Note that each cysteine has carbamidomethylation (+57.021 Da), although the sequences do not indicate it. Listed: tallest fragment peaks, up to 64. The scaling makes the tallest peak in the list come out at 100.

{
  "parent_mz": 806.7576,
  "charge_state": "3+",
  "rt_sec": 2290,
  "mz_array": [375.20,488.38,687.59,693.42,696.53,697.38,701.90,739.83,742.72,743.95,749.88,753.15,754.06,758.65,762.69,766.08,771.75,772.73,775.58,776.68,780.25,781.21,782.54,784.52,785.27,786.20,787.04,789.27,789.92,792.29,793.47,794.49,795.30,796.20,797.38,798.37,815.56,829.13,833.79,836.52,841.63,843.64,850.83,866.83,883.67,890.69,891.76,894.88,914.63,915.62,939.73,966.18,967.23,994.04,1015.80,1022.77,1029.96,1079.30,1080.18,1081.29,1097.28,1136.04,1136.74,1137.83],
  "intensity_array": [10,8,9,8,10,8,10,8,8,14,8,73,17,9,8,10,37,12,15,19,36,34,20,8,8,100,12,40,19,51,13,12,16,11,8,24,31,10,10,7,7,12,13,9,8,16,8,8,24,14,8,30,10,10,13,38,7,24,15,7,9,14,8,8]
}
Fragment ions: y3 +IDK at 375.20; y4 +L at 488.38; y7 +AQA at 758.65; y8 +G at 815.56; y9 +V at 914.63; y14^2 at 766.08; b13^2 at 696.53; b14^2 +I at 753.15; b17^2 +VGA at 866.83; b19^2 +QA at 966.18; b20^2 +L at 1022.77; b21^2 +I at 1079.30; b22^2 +D at 1136.74; b14-18^2 at 743.95; y6 or b13-18^2 at 687.59; y9 M+1 at 915.62
First choice: LLTEGVMGSM[Oxidation]IDQIVGAQALIDK, likely, 75% or LLTEGVM[Oxidation]GSMIDQIVGAQALIDK, unlikely, 15%
Same sequence; the site is what is uncertain.
Protein match: ABC transporter substrate-binding protein (B2M23_13675, A0AAC9QVZ9); Organism: Eubacterium limosum

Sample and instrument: The sample was obtained from Eubacterium limosum. The study asks which enzymes let the human gut acetogen Eubacterium limosum demethylate proline betaine to N-methyl proline. Cells grown on defined medium with proline betaine were profiled by proteomics, and the proteomes were compared with lactate-grown cells to find the proline betaine:tetrahydrofolate methyltransferase system. Sample details: strain: ATCC 8486; material: cells; medium: defined medium with 50 mM proline betaine; treatment: growth substrate proline betaine. The protein sample was treated with trypsin for digestion. Instrument used: Orbitrap Fusion. Low-resolution MS/MS; allow 0.5 m/z on fragment masses.